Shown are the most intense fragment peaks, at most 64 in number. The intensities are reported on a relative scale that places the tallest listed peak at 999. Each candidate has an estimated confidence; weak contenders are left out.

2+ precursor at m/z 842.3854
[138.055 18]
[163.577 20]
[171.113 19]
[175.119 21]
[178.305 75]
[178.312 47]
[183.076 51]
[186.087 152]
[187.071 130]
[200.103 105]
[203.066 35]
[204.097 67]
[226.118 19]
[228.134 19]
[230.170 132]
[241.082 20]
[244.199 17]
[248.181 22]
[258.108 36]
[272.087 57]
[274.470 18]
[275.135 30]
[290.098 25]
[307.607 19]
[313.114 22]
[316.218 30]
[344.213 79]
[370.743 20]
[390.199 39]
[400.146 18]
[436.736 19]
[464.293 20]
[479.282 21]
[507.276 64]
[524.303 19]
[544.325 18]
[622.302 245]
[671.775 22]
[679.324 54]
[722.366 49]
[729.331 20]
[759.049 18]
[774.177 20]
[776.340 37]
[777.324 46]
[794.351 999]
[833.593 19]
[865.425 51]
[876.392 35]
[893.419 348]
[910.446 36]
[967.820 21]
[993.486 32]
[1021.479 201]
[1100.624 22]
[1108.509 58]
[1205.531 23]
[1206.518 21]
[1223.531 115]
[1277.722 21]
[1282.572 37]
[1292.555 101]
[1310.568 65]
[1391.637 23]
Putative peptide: [TMT6plex]-NYDGDVQSDSVAQG - high
PTMs: a TMT 6/10/11-plex tag on the N-terminus; Formula: C66[13C]4H107N18[15N]O29; Share of listed intensity explained: 82%; From protein: Isocitrate dehydrogenase [NADP] cytoplasmic (Idh1, O88844); Protein positions: 271-284; Taxon: Mus musculus; Neutral mass: 1682.756 Da; Specificity: one end was not made by the enzyme
Matched peaks: internal VA 171.113; y2-H2O 186.087; y2-NH3 187.071; internal AQ 200.103; internal SD 203.066; y2 204.097; internal VQ 228.134; cleaved tag 230.170; y3-NH3 258.108; internal SDS-H2O 272.087; y3 275.135; internal SDS 290.098; a1 316.218; b1 344.213; a2 479.282; b2 507.276; b3 622.302; b4 679.324; b5-H2O 776.340; b5-NH3 777.324; b5 794.351; a6 865.425; b6-NH3 876.392; b6 893.419; a7 993.486; b7 1021.479; b8 1108.509; b9-H2O 1205.531; b9-NH3 1206.518; b9 1223.531; a10 1282.572; b10-H2O 1292.555; b10 1310.568; b11-H2O 1391.637

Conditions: The biological source of the sample is Mus musculus. The sample: material: jejunal tissue. Protease used: trypsin. Instrument: Orbitrap Fusion Lumos, HCD.